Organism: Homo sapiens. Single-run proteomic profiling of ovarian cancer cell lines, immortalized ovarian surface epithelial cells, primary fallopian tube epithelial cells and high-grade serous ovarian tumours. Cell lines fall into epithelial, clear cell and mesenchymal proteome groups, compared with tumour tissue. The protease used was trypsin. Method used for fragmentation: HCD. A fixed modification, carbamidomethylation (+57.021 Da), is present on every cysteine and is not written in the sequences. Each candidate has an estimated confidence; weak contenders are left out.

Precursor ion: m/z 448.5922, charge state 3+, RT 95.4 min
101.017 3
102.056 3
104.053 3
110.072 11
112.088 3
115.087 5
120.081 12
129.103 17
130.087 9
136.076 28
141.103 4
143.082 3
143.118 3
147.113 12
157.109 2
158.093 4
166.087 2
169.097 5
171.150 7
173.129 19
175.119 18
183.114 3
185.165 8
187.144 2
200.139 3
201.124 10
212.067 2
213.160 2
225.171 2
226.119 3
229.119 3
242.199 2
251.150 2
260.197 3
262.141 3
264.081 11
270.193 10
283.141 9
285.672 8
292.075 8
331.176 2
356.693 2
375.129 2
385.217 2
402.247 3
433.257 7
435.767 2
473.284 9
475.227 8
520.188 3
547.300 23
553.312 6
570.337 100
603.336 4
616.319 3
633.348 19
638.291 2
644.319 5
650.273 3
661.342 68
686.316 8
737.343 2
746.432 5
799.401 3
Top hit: RIYNNIPANLR [0.99]
From protein: ATP-dependent clpX-like chaperone, mitochondrial (CLPX, O76031)
Position in protein: 200-210
Order taken from the database: R1-I2, N9-L10
Assigned peaks:
m/z 175.119: y1
m/z 402.247: y3
m/z 473.284: y4
m/z 570.337: y5
m/z 285.672: y5²⁺
m/z 270.193: b2
m/z 433.257: b3
m/z 547.300: b4
m/z 661.342: b5
m/z 331.176: b5²⁺
m/z 157.109: y1-H2O
m/z 158.093: y1-NH3
m/z 385.217: y3-NH3
m/z 553.312: y5-NH3
m/z 644.319: b5-NH3
m/z 242.199: a2
m/z 633.348: a5
m/z 141.103: int. PA-CO
m/z 169.097: int. PA
m/z 283.141: int. PAN
m/z 112.088: imm. R-NH3
m/z 136.076: imm. Y